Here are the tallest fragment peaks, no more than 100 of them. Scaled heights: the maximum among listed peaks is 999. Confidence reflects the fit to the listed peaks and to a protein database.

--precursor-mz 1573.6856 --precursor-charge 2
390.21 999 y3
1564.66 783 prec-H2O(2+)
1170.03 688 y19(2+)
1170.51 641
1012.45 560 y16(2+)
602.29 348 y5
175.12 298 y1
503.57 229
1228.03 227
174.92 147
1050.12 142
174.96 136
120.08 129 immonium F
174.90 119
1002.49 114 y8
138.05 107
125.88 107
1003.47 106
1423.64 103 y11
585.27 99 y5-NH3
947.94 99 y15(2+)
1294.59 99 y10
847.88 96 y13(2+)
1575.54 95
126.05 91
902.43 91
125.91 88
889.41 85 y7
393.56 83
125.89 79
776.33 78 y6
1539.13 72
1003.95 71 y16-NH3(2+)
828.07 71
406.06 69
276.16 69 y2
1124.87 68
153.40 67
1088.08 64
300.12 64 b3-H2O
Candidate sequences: {"ESTVFEDLSDEAERDEYELLC(pam)PDNTR": 0.90}
Modifications: propionamide on C21
Calculated mass: 3145.3670 Da
Precursor mass error: -3.3 ppm
Intensity explained: 62%
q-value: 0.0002
Source protein: Lactotransferrin (LTF, P02788)
Protein positions: 230-255
Taxon: Homo sapiens
Order not shown by the fragments: E1-D7, L8-D10, A12-E13, R14-D15, Y17-E18, P22-D23

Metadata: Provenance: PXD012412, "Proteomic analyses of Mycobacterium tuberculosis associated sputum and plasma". Organisms in this study: Mycobacterium tuberculosis and Homo sapiens. Sample conditions: extract: FASP tryptic digest. Cleaved with trypsin. Which instrument and fragmentation? Q Exactive and HCD.